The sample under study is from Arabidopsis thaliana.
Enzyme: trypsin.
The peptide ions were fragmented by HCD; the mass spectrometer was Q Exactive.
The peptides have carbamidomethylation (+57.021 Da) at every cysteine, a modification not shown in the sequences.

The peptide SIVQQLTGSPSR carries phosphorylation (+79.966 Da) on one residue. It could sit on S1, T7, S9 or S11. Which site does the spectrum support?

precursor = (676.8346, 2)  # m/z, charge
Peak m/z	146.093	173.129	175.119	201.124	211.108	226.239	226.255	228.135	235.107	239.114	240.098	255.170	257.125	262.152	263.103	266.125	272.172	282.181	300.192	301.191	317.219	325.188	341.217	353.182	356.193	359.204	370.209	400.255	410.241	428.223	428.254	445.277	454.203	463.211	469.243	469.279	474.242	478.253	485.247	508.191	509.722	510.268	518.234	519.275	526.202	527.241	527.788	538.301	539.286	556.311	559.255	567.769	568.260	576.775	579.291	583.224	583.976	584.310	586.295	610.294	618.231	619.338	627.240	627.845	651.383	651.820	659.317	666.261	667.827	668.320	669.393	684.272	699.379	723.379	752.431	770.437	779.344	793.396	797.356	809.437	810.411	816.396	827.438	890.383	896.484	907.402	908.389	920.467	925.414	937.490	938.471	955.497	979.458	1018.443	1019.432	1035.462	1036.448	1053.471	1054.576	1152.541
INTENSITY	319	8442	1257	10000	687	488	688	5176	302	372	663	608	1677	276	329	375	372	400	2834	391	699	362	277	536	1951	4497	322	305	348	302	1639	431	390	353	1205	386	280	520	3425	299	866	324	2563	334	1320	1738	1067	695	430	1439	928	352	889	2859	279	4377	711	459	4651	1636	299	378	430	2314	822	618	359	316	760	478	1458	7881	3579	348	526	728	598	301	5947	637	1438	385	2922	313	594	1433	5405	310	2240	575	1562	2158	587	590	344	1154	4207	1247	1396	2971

A modification at S9 accounts for y4 at 526.202, y5 at 583.224 and b7 at 770.437, whereas one at T7 does not. S9, not S11, is consistent with y2 at 262.152 and y3 at 359.204. b2 at 201.124, y6 at 684.272 and y7 at 797.356 can be explained by S9 but not by S1. So it is S9: SIVQQLTGS[Phospho]PSR.

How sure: confident
Peak annotations:
173.129 → a2
175.119 → y1
201.124 → b2
228.135 → int(VQ)
257.125 → int(QQ)
262.152 → y2
282.181 → b3-H2O
300.192 → b3
341.217 → int(IVQ)
356.193 → int(VQQ)
359.204 → y3
370.209 → int(QQL)
400.255 → a4
410.241 → b4-H2O
428.223 → y4-H3PO4
428.254 → b4
454.203 → y8-H2O++
463.211 → y8++
469.279 → int(IVQQ)
478.253 → y9-H3PO4++
485.247 → y5-H3PO4
508.191 → y4-H2O
518.234 → y9-H2O++
526.202 → y4
527.241 → y9++
527.788 → y10-H3PO4++
538.301 → b5-H2O
539.286 → b5-NH3
556.311 → b5
567.769 → y10-H2O++
568.260 → y10-NH3++
576.775 → y10++
583.224 → y5
586.295 → y6-H3PO4
627.845 → precursor-H3PO4++
651.383 → b6-H2O
666.261 → y6-H2O
667.827 → precursor-H2O++
668.320 → precursor-NH3++
669.393 → b6
684.272 → y6
699.379 → y7-H3PO4
752.431 → b7-H2O
770.437 → b7
779.344 → y7-H2O
797.356 → y7
827.438 → y8-H3PO4
896.484 → b9-H3PO4
907.402 → y8-H2O
908.389 → y8-NH3
925.414 → y8
955.497 → y9-H3PO4
1035.462 → y9-H2O
1036.448 → y9-NH3
1053.471 → y9
1152.541 → y10